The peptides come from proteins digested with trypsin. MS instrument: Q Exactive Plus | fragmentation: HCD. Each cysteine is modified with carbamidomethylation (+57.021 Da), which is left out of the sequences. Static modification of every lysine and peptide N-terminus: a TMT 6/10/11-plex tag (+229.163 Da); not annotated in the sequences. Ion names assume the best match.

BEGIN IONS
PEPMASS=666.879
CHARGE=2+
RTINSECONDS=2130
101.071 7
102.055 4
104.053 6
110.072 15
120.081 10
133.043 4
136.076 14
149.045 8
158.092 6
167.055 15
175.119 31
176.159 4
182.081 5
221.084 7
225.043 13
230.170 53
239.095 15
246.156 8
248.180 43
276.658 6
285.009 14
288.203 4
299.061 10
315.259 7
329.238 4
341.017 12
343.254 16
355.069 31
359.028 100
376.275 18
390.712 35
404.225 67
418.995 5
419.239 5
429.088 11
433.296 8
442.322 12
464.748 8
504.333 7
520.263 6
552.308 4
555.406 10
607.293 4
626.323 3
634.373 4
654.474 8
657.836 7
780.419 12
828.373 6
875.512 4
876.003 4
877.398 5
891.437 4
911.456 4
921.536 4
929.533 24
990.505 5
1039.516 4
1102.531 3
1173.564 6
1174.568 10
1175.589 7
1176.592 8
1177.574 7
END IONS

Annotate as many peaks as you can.
175.119 [y1 +R] | 246.156 [y2 +A] | 404.225 [y4 +TG] | 891.437 [y8] | 990.505 [y9 +V] | 343.254 [b1 +L] | 442.322 [b2 +V] | 555.406 [b3 +L] | 654.474 [b4 +V] | 929.533 [b6 +CN[+0.9840]] | 158.092 [y1-NH3] | 315.259 [a1] | 133.043 [immonium C(cam)] | 230.170 [whole tag]

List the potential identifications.
LVLVCN[+0.9840]TGAR (confidence 99%)

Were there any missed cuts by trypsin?
No, none.

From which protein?
Pyridine nucleotide-disulfide oxidoreductase (E8L03_12370, A0ABX6NGD9), residues 528 to 537 (other genes whose proteins hold it: 1).

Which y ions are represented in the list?
y1, y2, y4, y8 and y9.

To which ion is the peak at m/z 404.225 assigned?
What appears at m/z 404.225 is y4, namely the last 4 residues (TGAR), charge 1+.